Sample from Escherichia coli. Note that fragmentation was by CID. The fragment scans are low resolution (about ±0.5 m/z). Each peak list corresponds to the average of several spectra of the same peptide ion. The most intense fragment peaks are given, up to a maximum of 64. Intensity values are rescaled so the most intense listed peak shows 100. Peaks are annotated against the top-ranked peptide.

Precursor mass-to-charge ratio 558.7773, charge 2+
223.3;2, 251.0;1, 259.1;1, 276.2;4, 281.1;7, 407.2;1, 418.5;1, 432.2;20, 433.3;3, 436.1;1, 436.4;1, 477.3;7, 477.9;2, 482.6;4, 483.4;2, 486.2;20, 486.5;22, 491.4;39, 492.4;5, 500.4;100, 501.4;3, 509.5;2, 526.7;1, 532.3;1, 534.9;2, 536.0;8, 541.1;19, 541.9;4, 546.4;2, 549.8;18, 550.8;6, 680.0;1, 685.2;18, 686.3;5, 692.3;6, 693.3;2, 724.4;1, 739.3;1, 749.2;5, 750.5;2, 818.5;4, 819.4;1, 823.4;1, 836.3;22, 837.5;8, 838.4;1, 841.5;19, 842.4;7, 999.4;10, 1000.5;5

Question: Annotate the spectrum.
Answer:
281.1,y2 +YV
685.2,y6
841.5,y7 +R
276.2,b2 +FQ
432.2,b3 +R
692.3,b5 +PY
749.2,b6 +G
836.3,b7 +S
999.4,b8 +Y
500.4,b8²⁺
818.5,b7-H2O
491.4,b8-H2O²⁺
549.8,p-H2O²⁺
433.3,b3 M+1
686.3,y6 M+1
693.3,b5 M+1
842.4,y7 M+1
1000.5,b8 M+1

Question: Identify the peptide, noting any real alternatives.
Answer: {"FQRPYGSYV": "99%"}

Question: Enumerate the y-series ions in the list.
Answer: y2, y6 and y7.

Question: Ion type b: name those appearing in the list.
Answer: b2, b3, b5, b6, b7 and b8.

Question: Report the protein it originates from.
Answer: 2-methylcitrate dehydratase (prpD, P77243), residues 269 to 277.

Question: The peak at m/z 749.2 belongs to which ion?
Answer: The ion at m/z 749.2 is b6, corresponding to the first 6 residues (FQRPYG), charge 1+.